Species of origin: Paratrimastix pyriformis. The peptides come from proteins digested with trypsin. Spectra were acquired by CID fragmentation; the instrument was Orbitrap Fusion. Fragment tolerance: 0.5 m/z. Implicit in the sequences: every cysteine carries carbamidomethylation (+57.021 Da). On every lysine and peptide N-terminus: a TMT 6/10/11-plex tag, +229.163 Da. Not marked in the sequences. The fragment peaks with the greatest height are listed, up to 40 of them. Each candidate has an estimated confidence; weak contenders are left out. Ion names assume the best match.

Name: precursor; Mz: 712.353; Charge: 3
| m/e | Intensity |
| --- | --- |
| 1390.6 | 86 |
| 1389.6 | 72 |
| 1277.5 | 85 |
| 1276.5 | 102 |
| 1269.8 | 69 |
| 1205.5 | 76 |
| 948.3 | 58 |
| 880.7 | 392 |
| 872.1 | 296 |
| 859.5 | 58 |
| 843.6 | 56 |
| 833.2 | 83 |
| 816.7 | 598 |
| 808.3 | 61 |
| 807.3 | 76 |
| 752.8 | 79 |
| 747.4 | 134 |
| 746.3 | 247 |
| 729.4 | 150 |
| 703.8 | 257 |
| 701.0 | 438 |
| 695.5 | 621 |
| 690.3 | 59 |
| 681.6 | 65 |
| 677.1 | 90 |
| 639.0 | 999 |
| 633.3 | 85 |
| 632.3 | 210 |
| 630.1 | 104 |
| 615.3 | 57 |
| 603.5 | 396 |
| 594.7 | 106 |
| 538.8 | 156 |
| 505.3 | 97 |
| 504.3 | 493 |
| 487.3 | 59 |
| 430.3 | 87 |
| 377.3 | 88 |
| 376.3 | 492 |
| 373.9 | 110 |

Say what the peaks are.
376.3 = y1, 504.3 = y2, 632.3 = y3, 746.3 = y4, 373.9 = y4++, 859.5 = y5, 430.3 = y5++, 594.7 = y8++, 833.2 = b5, 538.8 = b7++, 1205.5 = b8, 603.5 = b8++, 1276.5 = b9, 639.0 = b9++, 1389.6 = b10, 695.5 = b10++, 752.8 = b11++, 816.7 = b12++, 880.7 = b13++, 487.3 = y2-NH3, 615.3 = y3-NH3, 729.4 = y4-NH3, 807.3 = b12-H2O++, 377.3 = y1 isotope, 505.3 = y2 isotope, 633.3 = y3 isotope, 747.4 = y4 isotope, 1277.5 = b9 isotope

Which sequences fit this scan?
QCADENEEALNQQK
Chance of being right: 0.99

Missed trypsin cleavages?
There are none.

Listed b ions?
b5, b7, b8, b9, b10, b11, b12 and b13.

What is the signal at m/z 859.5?
Peak m/z 859.5 -> y5: the last 5 residues (LNQQK), charge 1+.

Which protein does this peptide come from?
non-specific serine/threonine protein kinase (PAPYR_2438, A0ABQ8US70), residues 284 to 297.